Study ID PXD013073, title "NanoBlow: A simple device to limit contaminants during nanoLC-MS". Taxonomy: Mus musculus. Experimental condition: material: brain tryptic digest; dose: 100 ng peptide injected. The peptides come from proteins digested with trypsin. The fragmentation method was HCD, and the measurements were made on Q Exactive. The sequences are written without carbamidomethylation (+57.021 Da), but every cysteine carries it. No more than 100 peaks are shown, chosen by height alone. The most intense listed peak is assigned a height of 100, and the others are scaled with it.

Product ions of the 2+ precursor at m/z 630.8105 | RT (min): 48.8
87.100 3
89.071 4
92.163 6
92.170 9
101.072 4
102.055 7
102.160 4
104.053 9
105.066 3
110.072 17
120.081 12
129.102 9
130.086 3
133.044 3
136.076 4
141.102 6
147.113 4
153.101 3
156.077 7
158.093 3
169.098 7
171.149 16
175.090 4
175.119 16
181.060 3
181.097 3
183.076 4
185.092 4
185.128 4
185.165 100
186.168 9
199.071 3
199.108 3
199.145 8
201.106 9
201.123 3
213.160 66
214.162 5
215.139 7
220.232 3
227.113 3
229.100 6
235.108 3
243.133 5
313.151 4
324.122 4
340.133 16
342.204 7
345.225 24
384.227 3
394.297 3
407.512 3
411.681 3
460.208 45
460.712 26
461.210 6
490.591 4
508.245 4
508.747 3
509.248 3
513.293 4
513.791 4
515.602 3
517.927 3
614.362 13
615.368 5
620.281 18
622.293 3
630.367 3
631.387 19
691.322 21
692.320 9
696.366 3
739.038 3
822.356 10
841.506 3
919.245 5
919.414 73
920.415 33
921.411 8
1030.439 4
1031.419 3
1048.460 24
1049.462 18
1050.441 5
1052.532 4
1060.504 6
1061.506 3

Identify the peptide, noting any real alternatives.
VIEPMACDGLR, high, 99%

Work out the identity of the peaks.
102.055 Imm-E, 104.053 Imm-M, 133.044 Imm-C(cam), 158.093 y1-NH3+, 175.119 y1+, 185.165 a2+, 186.168 a2+ isotope, 201.106 PM-CO internal, 213.160 b2+, 214.162 b2+ isotope, 215.139 IE-CO internal, 229.100 PM internal, 243.133 IE internal, 342.204 b3+, 345.225 y3+, 411.681 y7++, 460.208 y8++, 460.712 y8++ isotope, 461.210 y8++ 2nd isotope, 620.281 y5+, 622.293 precursor-NH3++, 691.322 y6+, 692.320 y6+ isotope, 822.356 y7+, 919.414 y8+, 920.415 y8+ isotope, 921.411 y8+ 2nd isotope, 1030.439 y9-H2O+, 1031.419 y9-NH3+, 1048.460 y9+, 1049.462 y9+ isotope

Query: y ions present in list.
y1, y3, y5, y6, y7, y8 and y9.